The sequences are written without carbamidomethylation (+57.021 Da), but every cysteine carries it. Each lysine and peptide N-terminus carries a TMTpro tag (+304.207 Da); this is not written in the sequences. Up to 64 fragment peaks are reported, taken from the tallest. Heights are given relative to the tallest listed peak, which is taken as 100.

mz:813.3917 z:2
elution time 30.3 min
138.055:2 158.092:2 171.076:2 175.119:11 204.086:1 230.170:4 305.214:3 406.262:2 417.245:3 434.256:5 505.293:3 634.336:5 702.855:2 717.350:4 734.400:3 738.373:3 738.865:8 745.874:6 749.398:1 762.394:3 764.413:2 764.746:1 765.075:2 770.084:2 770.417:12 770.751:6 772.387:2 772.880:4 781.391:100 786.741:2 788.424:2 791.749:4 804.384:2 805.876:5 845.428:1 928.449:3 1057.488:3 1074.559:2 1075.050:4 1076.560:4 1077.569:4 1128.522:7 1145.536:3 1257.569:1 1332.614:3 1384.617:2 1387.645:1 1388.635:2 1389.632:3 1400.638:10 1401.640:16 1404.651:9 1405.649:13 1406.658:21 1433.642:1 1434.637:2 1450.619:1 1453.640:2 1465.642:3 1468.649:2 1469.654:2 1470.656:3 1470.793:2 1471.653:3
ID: EAEQM[Oxidation]GNELER
Conf.: 90%
Could also be: none close
Modified residues: oxidation on M5
Mass error: +0.1 ppm
Stretches of unproven order: G6-E8, L9-E10
Assignments: 158.092 is y1-NH3; 175.119 is y1; 305.214 is cleaved tag; 406.262 is a1; 417.245 is y3; 434.256 is b1; 505.293 is b2; 634.336 is b3; 717.350 is y6; 734.400 is a4; 762.394 is b4; 781.391 is p-CH4SO++; 804.384 is p-H2O++; 845.428 is b5-CH4SO; 928.449 is y8-CH4SO; 1057.488 is y9-CH4SO; 1128.522 is y10-CH4SO; 1145.536 is b8-CH4SO; 1433.642 is b10-H2O; 1434.637 is b10-NH3

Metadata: Sample origin: Homo sapiens. Proteins were digested with trypsin. Which instrument and fragmentation? Orbitrap Exploris 480 and HCD.